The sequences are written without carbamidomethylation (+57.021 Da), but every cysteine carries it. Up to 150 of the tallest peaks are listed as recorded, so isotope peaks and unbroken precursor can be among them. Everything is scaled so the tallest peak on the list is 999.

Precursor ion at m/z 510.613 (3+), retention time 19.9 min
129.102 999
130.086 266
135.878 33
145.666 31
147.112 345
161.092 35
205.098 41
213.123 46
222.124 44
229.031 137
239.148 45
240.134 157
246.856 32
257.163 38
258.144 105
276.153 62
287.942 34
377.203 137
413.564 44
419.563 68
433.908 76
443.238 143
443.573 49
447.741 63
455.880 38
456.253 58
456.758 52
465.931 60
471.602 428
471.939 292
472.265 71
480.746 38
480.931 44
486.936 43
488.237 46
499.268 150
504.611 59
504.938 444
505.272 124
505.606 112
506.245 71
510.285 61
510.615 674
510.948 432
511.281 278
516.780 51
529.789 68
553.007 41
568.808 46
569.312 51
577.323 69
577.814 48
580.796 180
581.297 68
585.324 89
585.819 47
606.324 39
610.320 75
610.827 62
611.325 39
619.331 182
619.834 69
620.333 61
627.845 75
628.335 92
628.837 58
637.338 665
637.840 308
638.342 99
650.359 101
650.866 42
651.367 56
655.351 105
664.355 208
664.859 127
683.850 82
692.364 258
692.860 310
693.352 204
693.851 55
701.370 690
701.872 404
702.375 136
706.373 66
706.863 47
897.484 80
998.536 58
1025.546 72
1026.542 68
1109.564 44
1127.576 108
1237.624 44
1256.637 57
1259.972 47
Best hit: KQLERQQLETEK
Chance of being right: 99%
Close rivals: none
Calculated mass: 1528.8209 Da
Intensity explained: 67%
From protein: Ezrin (EZR, P15311)
Observed mass: 1528.817 Da
Residues whose order the peaks leave open: E4-Q7
Fragment assignments: 147.112 y(1), 276.153 y(2), 377.203 y(3), 506.245 y(4), 619.331 y(5), 580.796 y(9)^2+, 637.338 y(10)^2+, 701.370 y(11)^2+, 257.163 b(2), 456.253 b(7)^2+, 577.323 b(9)^2+, 627.845 b(10)^2+, 692.364 b(11)^2+, 129.102 y(1)-H2O, 130.086 y(1)-NH3, 258.144 y(2)-H2O, 488.237 y(4)-H2O, 1256.637 y(10)-NH3, 628.335 y(10)-H2O^2+, 692.860 y(11)-NH3^2+, 239.148 b(2)-H2O, 240.134 b(2)-NH3, 447.741 b(7)-NH3^2+, 568.808 b(9)-NH3^2+, 683.850 b(11)-NH3^2+, 504.611 precursor-H2O^3+, 504.938 precursor-NH3^3+, 510.615 precursor^3+, 456.758 b(7)^2+ isotope, 505.272 precursor-NH3^3+ isotope, 505.606 precursor-NH3^3+ 2nd isotope, 510.948 precursor^3+ isotope, 511.281 precursor^3+ 2nd isotope, 569.312 b(9)-NH3^2+ isotope, 581.297 y(9)^2+ isotope, 620.333 y(5) isotope, 628.837 y(10)-H2O^2+ isotope, 637.840 y(10)^2+ isotope, 638.342 y(10)^2+ 2nd isotope, 701.872 y(11)^2+ isotope, 702.375 y(11)^2+ 2nd isotope

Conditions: Sample: Homo sapiens. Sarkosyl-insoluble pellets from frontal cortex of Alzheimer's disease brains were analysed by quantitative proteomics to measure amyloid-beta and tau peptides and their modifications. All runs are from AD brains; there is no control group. The sample: material: frontal cortex; clinical group: Alzheimer's disease. Protease: Lys-N. Instrument and fragmentation method: Orbitrap Eclipse, HCD.